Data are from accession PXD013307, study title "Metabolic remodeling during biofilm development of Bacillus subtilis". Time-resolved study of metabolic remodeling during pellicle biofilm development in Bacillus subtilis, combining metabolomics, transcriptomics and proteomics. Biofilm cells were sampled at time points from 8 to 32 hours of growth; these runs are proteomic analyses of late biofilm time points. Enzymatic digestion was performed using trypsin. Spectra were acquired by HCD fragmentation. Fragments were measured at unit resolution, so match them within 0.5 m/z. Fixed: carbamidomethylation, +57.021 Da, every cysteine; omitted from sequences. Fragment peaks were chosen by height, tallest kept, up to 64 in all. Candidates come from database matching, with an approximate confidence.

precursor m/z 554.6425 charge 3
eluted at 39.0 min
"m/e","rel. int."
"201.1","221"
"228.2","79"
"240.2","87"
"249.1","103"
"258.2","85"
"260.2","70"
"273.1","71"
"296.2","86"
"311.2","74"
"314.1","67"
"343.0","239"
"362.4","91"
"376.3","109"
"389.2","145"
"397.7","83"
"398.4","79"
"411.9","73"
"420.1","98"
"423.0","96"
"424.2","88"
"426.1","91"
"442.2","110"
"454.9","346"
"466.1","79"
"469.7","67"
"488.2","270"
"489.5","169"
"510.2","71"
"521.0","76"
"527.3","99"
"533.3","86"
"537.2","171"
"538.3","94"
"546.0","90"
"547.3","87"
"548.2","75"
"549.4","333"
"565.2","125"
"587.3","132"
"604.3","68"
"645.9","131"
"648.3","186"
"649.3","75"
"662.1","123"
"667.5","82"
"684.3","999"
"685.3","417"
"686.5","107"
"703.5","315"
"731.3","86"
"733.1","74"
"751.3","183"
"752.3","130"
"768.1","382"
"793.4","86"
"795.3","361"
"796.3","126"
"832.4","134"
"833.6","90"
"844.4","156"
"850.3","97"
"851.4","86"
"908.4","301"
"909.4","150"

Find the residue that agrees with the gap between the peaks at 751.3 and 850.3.
The match is valine (V): gap 99.0, residue mass 99.1.

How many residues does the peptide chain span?
Number of residues: 14.

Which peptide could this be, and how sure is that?
LNHTVWVQPVVVDR
Chance of being right: 99%

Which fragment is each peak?
684.3 -> y6, 685.3 -> y6 isotope, 549.4 -> y9(2+), 488.2 -> y4, 751.3 -> b6, 389.2 -> y3, 832.4 -> b7-18, 587.3 -> y5, 565.2 -> b5, 376.3 -> b6(2+), 850.3 -> b7, 833.6 -> b7-18 isotope, 466.1 -> b4, 228.2 -> b2, 273.1 -> y2-17

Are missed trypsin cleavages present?
No, none.

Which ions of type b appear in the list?
b2, b4, b5, b6 and b7.